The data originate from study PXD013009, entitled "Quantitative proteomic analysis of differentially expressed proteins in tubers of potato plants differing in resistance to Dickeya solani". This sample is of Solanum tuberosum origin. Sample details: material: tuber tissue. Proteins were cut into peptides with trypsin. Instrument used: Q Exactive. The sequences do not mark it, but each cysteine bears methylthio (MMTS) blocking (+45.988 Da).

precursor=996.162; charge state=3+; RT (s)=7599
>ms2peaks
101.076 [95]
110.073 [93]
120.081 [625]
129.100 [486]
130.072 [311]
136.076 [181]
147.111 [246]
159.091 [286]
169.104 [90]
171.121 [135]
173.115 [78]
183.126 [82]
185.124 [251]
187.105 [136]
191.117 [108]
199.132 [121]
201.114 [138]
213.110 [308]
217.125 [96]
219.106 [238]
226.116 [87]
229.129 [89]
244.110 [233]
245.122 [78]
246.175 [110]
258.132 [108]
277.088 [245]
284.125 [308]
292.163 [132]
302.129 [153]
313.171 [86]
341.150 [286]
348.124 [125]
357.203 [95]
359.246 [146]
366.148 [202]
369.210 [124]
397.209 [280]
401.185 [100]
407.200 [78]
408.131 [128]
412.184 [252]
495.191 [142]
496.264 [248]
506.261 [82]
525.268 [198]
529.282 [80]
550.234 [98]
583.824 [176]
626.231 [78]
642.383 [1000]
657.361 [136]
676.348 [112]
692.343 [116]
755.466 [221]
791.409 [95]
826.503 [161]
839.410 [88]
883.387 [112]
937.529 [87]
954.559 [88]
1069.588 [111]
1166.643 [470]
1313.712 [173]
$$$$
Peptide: FAM[Oxidation]EMSAVVYKDWVFPDQALPADLVK
Match confidence: 0.90
Elemental formula: C139H208N30O39S2
Calculated monoisotopic mass: 2985.4656 Da
Explained intensity: 50%
Backbone bonds with an ion: 11 of 25
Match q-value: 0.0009
Precursor neutral mass: 2985.464 Da
Fragment ions:
mz,ion
120.081,imm. F
136.076,imm. Y
147.111,y_1
159.091,imm. W
191.117,a_2
284.125,PAD internal
348.124,AM[Oxidation]E internal
366.148,b_3
397.209,LPAD internal
401.185,DWV internal
412.184,PDQA internal
495.191,b_4
506.261,VYKD internal
525.268,PDQAL internal
583.824,y_11^2
626.231,b_5
642.383,y_6
657.361,y_12^2
755.466,y_7
826.503,y_8
937.529,y_9-NH3
954.559,y_9
1069.588,y_10
1166.643,y_11
1313.712,y_12